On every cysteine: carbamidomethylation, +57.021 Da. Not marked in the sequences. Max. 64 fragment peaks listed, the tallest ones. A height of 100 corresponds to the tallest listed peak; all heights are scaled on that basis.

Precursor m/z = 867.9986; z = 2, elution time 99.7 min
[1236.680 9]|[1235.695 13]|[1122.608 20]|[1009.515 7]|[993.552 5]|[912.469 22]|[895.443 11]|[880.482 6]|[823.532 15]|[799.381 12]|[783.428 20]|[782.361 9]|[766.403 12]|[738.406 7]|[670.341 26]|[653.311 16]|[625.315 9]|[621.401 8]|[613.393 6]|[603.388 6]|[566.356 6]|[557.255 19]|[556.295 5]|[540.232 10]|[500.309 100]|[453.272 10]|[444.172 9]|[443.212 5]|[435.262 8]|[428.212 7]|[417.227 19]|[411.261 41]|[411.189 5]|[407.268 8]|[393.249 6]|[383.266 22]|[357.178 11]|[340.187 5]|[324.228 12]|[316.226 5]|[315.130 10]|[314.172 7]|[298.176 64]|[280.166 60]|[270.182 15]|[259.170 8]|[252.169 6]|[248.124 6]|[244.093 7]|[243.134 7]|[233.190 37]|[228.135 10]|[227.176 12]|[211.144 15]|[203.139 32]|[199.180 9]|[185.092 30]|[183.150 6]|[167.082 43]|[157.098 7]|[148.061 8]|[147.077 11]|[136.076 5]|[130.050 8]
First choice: LNEAELIEPLIPSILA, almost certain
Formula: C80H135N17O25
Calculated mass: 1733.9815 Da
Mass error: +0.7 ppm
Backbone bonds with an ion: 12 of 15
From protein: Coatomer subunit beta (AXG93_369s1130, A0A176VSJ2)
Location: 123-138
Organism: Marchantia polymorpha
Residues whose order the peaks leave open: L1-N2, P12-S13, L15-A16
Identified fragments: y2 203.14, y3 316.23, y5 500.31, y6 613.39, y8 823.53, b2 228.14, b3 357.18, b4 428.21, b5 557.26, b6 670.34, b7 783.43, b8 912.47, b9 1009.52, b10 1122.61, b11 1235.70, b4-NH3 411.19, b5-NH3 540.23, b6-NH3 653.31, b7-NH3 766.40, b8-NH3 895.44, int(IPS-H2O) 280.17, int(IPS) 298.18, int(AEL) 314.17, int(NEA) 315.13, int(PLI) 324.23, int(IEP) 340.19, int(LIPS) 411.26, int(EAEL) 443.21, int(NEAE) 444.17, int(LIEP) 453.27, int(PLIPSI) 621.40

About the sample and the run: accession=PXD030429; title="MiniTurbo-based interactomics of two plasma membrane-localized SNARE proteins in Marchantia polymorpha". Biological source: Marchantia polymorpha. For digestion, trypsin was used. Run on Q Exactive, fragmented with HCD.